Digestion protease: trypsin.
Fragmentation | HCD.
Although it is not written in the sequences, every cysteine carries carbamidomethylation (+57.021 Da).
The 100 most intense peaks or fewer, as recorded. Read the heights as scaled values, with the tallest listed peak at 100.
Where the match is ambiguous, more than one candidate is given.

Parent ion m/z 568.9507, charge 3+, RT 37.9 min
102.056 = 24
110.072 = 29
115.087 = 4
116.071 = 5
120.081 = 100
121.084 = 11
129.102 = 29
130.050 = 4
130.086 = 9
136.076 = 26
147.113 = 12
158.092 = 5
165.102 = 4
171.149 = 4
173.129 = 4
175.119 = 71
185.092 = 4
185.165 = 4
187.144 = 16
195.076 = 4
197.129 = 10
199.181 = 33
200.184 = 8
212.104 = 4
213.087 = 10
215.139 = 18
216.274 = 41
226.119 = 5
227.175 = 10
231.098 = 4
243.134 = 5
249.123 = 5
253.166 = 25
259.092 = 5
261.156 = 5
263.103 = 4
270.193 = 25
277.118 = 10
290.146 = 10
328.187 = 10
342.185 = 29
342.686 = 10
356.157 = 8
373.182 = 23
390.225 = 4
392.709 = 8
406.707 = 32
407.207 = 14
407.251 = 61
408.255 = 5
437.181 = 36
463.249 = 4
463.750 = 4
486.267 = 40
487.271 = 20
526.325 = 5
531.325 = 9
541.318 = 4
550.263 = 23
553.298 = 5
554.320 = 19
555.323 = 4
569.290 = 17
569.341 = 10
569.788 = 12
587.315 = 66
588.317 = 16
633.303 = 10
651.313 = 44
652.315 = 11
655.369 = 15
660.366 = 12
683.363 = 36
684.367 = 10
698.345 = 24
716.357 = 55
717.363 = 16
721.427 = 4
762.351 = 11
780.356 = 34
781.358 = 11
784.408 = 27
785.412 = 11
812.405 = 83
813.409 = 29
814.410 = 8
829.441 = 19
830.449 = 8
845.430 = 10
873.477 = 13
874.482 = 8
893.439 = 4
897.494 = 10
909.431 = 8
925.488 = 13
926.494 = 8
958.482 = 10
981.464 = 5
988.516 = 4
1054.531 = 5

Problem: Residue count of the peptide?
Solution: Residue count: 13.

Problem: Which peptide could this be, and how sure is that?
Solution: LRHFEELETIM[+15.9949]DR - confident

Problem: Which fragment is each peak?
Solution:
102.056	E immonium
110.072	H immonium
120.081	F immonium
121.084	F immonium M+1
158.092	y1-NH3
175.119	y1
187.144	int. TI-CO
197.129	int. TI-H2O
213.087	int. ET-H2O
215.139	int. TI
231.098	int. ET
243.134	int. EL
249.123	int. FE-CO
253.166	b2-NH3
259.092	int. EE
270.193	b2
277.118	int. FE
290.146	y2
342.185	b5 2+
342.686	b5 2+ M+1
373.182	y3-CH4SO
390.225	b3-NH3
406.707	b6 2+
407.207	b6 2+ M+1
407.251	b3
408.255	b3 M+1
437.181	y3
463.249	b7 2+
463.750	b7 2+ M+1
486.267	y4-CH4SO
487.271	y4-CH4SO M+1
526.325	a4
550.263	y4
554.320	b4
555.323	b4 M+1
587.315	y5-CH4SO
588.317	y5-CH4SO M+1
633.303	y5-H2O
651.313	y5
652.315	y5 M+1
655.369	a5
683.363	b5
684.367	b5 M+1
716.357	y6-CH4SO
717.363	y6-CH4SO M+1
762.351	y6-H2O
780.356	y6
781.358	y6 M+1
784.408	a6
785.412	a6 M+1
812.405	b6
813.409	b6 M+1
814.410	b6 M+2
829.441	y7-CH4SO
830.449	y7-CH4SO M+1
893.439	y7
897.494	a7
925.488	b7
926.494	b7 M+1
958.482	y8-CH4SO
1054.531	b8